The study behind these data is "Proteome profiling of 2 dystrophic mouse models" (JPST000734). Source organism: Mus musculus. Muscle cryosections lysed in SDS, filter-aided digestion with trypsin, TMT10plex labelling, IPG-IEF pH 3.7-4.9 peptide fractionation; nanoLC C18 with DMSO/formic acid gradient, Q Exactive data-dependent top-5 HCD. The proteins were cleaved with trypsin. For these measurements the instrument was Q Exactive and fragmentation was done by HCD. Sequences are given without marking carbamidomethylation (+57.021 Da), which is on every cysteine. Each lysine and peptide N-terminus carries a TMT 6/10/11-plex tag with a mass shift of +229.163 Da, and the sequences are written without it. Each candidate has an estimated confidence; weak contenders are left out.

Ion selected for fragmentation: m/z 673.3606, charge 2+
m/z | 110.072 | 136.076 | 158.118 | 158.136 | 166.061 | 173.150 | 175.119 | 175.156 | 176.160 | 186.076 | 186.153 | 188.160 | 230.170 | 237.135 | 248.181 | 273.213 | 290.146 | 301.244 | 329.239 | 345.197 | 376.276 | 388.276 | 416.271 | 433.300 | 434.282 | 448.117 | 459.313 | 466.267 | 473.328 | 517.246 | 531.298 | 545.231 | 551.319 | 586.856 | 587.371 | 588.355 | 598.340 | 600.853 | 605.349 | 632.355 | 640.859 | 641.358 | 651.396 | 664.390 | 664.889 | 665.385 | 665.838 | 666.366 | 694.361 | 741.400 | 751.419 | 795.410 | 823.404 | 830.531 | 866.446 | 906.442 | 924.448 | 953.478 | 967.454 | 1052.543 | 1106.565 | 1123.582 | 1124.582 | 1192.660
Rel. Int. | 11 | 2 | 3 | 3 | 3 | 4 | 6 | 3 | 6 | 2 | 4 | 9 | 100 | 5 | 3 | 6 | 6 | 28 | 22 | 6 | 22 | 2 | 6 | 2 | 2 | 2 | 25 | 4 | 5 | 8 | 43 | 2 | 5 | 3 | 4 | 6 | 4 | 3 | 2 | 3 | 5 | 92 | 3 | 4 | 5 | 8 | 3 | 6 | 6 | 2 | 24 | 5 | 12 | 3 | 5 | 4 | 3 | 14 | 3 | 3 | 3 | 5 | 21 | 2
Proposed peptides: {"VSDYEM[+15.9949]K": 0.99}
Modifications: oxidation on M6
Elemental formula: C53[13C]8H98N10[15N]2O19S
Calculated mass: 1344.7001 Da
Protein match: Proliferating cell nuclear antigen (Pcna, P17918)
Location: 111-117
Taxon: Mus musculus
Order not shown by the fragments: none
Explained peaks:
376.276 y1+ +K
329.239 b1+ +V
416.271 b2+ +S
531.298 b3+ +D
694.361 b4+ +Y
823.404 b5+ +E
459.313 y2-CH4SO+
588.355 y3-CH4SO+
751.419 y4-CH4SO+
866.446 y5-CH4SO+
953.478 y6-CH4SO+
906.442 b6-CH4SO+
301.244 a1+
388.276 a2+
666.366 a4+
795.410 a5+
641.358 precursor-CH4SO++
136.076 Y immonium
230.170 tag ion